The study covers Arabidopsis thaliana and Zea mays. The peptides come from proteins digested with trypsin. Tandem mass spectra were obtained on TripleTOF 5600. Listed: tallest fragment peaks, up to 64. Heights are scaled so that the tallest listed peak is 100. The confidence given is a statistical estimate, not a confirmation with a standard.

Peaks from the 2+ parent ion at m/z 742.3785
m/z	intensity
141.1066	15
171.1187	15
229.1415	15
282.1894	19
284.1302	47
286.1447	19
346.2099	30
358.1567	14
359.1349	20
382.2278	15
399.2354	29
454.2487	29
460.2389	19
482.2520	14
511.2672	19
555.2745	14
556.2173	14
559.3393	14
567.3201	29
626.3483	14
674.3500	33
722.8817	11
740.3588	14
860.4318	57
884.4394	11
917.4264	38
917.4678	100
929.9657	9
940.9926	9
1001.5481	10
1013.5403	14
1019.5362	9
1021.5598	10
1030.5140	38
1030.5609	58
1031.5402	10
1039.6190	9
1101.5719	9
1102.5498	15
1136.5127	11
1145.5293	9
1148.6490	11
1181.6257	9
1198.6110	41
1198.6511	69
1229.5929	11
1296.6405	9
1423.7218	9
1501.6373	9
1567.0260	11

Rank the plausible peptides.
GLDPALGWDVNAQK 0.90

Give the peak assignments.
171.1187 is b2, 284.1302 is internal DPA, 286.1447 is b3, 346.2099 is y3, 359.1349 is internal GWD, 454.2487 is b5, 460.2389 is y4, 559.3393 is y5, 567.3201 is b6, 674.3500 is y6, 860.4318 is y7, 917.4678 is y8, 1013.5403 is y9-NH3, 1030.5140 is y9, 1101.5719 is y10, 1181.6257 is y11-NH3, 1198.6110 is y11, 1296.6405 is y12-NH3

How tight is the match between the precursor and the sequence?
We calculate m/z 742.3806, so the error is -2.9 ppm.

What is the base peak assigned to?
The peak at m/z 917.4678 is y8: the last 8 residues (GWDVNAQK), charge 1+.